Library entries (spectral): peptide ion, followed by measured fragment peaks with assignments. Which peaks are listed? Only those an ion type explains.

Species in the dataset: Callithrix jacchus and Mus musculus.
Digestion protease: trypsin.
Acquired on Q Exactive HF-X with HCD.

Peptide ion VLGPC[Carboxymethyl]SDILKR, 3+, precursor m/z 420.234
158.0920 116 y1-NH3,
175.1186 542 y1,
185.1644 999 a2,
213.1594 196 b2,
523.7678 108 y9++,
529.3801 100 y4,
731.4404 209 y6,
892.4528 216 y7
Certainty: very high, 99%

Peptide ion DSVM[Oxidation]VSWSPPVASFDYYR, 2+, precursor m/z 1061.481
159.0915 36 imm W,
175.1186 119 y1,
219.1158 85 internal-VM[Oxidation]-CO,
247.1106 160 internal-VM[Oxidation],
284.1232 132 b3-H2O,
302.1338 155 b3,
316.1300 91 internal-SVM[Oxidation]-H2O,
334.1410 128 internal-SVM[Oxidation],
338.1811 31 y2,
431.1580 105 b4-H2O,
449.1686 337 b4,
501.2446 188 y3,
520.2398 44 a5,
530.2261 55 b5-H2O,
548.2346 77 b5,
571.2701 37 b6-CH4SO,
607.7910 33 y10++,
617.2590 69 b6-H2O,
635.2698 57 b6,
763.3383 35 y5,
803.3422 36 b7-H2O,
850.3718 79 y6,
890.3685 52 b8-H2O,
921.4122 109 y7,
1117.5297 93 y9,
1197.5522 56 y10-NH3,
1214.5817 999 y10,
1284.5861 36 y11-NH3,
1301.6149 505 y11,
1487.6947 187 y12,
1574.7267 310 y13,
1673.7777 81 y14
Certainty: very high, 99%